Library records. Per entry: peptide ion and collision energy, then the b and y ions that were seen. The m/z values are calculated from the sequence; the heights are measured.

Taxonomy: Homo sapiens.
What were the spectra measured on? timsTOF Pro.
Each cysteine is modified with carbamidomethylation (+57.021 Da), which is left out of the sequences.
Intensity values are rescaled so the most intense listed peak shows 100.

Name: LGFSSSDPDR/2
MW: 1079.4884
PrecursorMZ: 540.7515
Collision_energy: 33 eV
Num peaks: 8
387.20 53 y3
502.23 26 y4
589.26 49 y5
676.29 88 y6
694.30 32 b7
763.32 100 y7
910.39 27 y8
967.41 41 y9

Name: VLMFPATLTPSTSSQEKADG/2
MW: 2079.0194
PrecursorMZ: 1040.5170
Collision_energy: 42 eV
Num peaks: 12
344.20 71 b3
390.20 52 y4
491.27 100 b4
588.32 42 b5
659.36 44 b6
760.41 58 b7
873.49 51 b8
922.41 60 y9
974.54 65 b9
1106.50 51 y11
1207.54 47 y12
1589.77 18 y16

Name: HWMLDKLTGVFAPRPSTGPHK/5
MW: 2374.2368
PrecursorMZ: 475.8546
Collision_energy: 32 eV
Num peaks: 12
284.17 48 y2
324.15 57 b2
455.19 86 b3
488.77 100 y9(2+)
524.29 64 y10(2+)
568.27 40 b4
597.82 85 y11(2+)
647.36 63 y12(2+)
675.87 100 y13(2+)
683.30 65 b5
723.38 55 y7
976.53 58 y9

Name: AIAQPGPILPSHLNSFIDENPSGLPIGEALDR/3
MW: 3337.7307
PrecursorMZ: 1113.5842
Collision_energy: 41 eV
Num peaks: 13
384.22 42 b4
538.30 61 b6
612.83 59 y12(2+)
660.33 73 y6
748.44 86 b8
861.52 20 b9
870.47 49 y8
936.50 70 b18(2+)
1001.03 100 b19(2+)
1058.05 94 b20(2+)
1224.66 58 y12
1239.62 93 y23(2+)
1433.24 81 b28(2+)

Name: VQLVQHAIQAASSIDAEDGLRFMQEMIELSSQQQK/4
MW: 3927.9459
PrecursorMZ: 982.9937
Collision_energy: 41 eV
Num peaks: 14
531.29 10 y4
580.33 79 b11(2+)
618.32 81 y5
623.85 100 b12(2+)
705.35 62 y6
781.42 64 b15(2+)
818.44 80 y7
889.53 56 b8
947.48 38 y8
1027.01 67 y17(2+)
1088.62 61 b10
1102.08 54 b21(2+)
1159.66 9 b11
1242.08 52 y21(2+)

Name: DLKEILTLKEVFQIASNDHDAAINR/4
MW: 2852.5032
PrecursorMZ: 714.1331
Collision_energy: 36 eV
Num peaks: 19
398.71 29 y7(2+)
486.26 49 b4
544.32 80 y5
592.28 63 y11(2+)
592.35 37 b10(2+)
599.34 46 b5
641.88 52 b11(2+)
659.35 15 y6
712.85 100 y13(2+)
715.42 69 b12(2+)
796.41 42 y7
813.47 37 b7
835.92 69 y15(2+)
911.43 28 y8
926.56 42 b8
964.48 15 y17(2+)
1021.03 62 y18(2+)
1054.65 28 b9
1071.55 50 y19(2+)

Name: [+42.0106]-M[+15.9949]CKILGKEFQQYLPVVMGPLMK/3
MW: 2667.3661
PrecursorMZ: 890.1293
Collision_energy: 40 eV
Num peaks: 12
486.27 85 y9(2+)
545.31 46 y5
647.32 63 b10(2+)
676.35 100 y6
704.35 59 b5
775.42 43 y7
849.42 40 b13(2+)
890.46 43 y15(2+)
971.54 63 y9
1084.63 83 y10
1247.69 54 y11
1375.75 40 y12